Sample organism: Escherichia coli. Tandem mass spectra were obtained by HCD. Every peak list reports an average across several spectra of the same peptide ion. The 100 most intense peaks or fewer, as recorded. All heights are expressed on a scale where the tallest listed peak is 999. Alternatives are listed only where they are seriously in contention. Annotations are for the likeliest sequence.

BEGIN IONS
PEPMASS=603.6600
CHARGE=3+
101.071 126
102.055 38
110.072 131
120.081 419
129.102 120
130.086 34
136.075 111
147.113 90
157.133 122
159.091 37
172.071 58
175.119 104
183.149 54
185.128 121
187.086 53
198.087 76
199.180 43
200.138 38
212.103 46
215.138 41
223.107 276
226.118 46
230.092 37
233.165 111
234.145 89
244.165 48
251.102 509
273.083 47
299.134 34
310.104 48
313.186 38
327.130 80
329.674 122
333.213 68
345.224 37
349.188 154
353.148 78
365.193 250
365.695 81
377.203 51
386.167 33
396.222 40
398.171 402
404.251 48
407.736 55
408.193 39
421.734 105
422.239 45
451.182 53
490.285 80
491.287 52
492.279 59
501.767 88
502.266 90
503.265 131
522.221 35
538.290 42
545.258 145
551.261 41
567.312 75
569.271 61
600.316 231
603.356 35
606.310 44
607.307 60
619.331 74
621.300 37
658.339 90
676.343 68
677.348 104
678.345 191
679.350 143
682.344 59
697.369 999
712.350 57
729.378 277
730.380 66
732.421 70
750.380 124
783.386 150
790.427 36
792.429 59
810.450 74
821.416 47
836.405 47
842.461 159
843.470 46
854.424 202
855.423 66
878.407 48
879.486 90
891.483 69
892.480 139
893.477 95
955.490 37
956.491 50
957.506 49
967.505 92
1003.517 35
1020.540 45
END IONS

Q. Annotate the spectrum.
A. 147.113 (y(1) +K); 234.145 (y(2) +S); 333.213 (y(3) +V); 404.251 (y(4) +A); 567.312 (y(5) +Y); 682.344 (y(6) +D); 783.386 (y(7) +T); 854.424 (y(8) +A); 967.505 (y(9) +I); 172.071 (b(1) +(carb)-Q); 545.258 (b(4) +VHH); 658.339 (b(5) +I); 329.674 (b(5)++); 729.378 (b(6) +A); 365.193 (b(6)++); 842.461 (b(7) +I); 421.734 (b(7)++); 129.102 (y(1)-H2O); 130.086 (y(1)-NH3); 810.450 (y(15)-H2O++); 712.350 (b(6)-NH3); 451.182 (int ATDY); 101.071 (imm(Q)); 110.072 (imm(H)); 136.075 (imm(Y)); 365.695 (b(6)++ 13C); 422.239 (b(7)++ 13C); 730.380 (b(6) 13C); 843.470 (b(7) 13C); 855.423 (y(8) 13C)

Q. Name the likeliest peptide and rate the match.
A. (carb)-QVHHIAIIATDYAVSK, 99%

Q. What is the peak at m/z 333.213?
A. m/z 333.213 is assigned as y(3), that is, the last 3 residues (VSK), charge 1+.

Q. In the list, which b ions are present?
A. b1, b4, b5, b6 and b7.

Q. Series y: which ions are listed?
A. y1, y2, y3, y4, y5, y6, y7, y8 and y9.

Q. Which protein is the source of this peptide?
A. Uncharacterized protein YaeR (yaeR, P52096), residues 6 to 21.